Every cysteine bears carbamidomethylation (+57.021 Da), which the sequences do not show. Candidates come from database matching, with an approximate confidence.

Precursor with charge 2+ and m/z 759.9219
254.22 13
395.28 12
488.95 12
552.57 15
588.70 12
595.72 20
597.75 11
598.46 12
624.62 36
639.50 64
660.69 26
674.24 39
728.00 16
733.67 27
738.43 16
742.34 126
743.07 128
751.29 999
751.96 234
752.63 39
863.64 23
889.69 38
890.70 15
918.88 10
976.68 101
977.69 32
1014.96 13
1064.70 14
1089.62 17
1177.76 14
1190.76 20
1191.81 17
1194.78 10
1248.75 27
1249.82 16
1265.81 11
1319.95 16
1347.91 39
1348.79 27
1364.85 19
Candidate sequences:
#1 QAETLSHLSNLAVK(+8): 0.99
PTMs: a heavy SILAC label on K14 | Share of listed intensity explained: 64% | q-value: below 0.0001 | Protein: Uncharacterized protein (NWMN_0369, A0A0H3K690) | Residues: 104-117
Peak labels: precursor-H2O++ (751.29), y9 (976.68), y6 (639.50), b13-NH3 (1347.91), y7 (752.63), y8 (889.69), y9 M+1 (977.69), b12-NH3 (1248.75), b13-NH3 M+1 (1348.79), y12++ (660.69), b8-NH3 (863.64), y11 (1190.76), b13 (1364.85), y11 M+1 (1191.81), b12-NH3 M+1 (1249.82), y8 M+1 (890.70)

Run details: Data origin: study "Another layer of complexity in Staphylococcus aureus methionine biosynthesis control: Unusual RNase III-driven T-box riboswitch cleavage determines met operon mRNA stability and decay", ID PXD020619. Species sampled: Staphylococcus aureus subsp. aureus str. Newman. Recorded for this sample: strain: Newman; material: cells; medium: chemically defined medium without methionine; treatment: methionine addition after methionine deprivation; dose: 10 mM methionine. Protein cleavage by trypsin. Fragment m/z values are accurate only to about 0.5.